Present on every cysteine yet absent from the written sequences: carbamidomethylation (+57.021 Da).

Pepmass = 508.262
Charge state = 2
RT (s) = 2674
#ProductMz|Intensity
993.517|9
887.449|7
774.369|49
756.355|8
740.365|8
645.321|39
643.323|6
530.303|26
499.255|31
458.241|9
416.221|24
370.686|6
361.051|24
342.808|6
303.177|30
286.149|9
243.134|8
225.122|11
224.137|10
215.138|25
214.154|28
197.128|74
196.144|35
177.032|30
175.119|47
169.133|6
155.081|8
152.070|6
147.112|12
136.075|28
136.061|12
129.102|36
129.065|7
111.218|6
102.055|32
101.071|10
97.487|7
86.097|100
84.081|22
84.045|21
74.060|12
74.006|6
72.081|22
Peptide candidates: {"QLEDNIQR": "99%"}
Formula: C41H70N14O16
Theoretical neutral mass: 1014.5094 Da
Bond coverage: 6 of 7
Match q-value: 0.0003
Residues whose order the peaks leave open: N5-I6
Assignments: 84.05 immonium E-H2O, 86.10 immonium L/I, 101.07 a_1, 102.06 immonium E, 175.12 y_1, 214.15 a_2, 215.14 int LE-CO, 224.14 b_2-H2O, 225.12 b_2-NH3, 243.13 int LE, 286.15 y_2-NH3, 303.18 y_2, 499.26 precursor-H2O^2, 530.30 y_4, 645.32 y_5, 756.36 y_6-H2O, 774.37 y_6, 887.45 y_7

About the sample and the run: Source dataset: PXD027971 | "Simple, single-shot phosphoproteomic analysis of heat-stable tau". Organisms in this study: Macaca mulatta and Rattus norvegicus. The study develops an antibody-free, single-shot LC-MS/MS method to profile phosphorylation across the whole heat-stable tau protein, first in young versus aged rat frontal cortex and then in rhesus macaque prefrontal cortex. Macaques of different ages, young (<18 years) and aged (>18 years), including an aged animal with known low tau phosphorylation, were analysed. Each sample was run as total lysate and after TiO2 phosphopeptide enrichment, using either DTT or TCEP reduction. Digested with trypsin. Instrument: Q Exactive.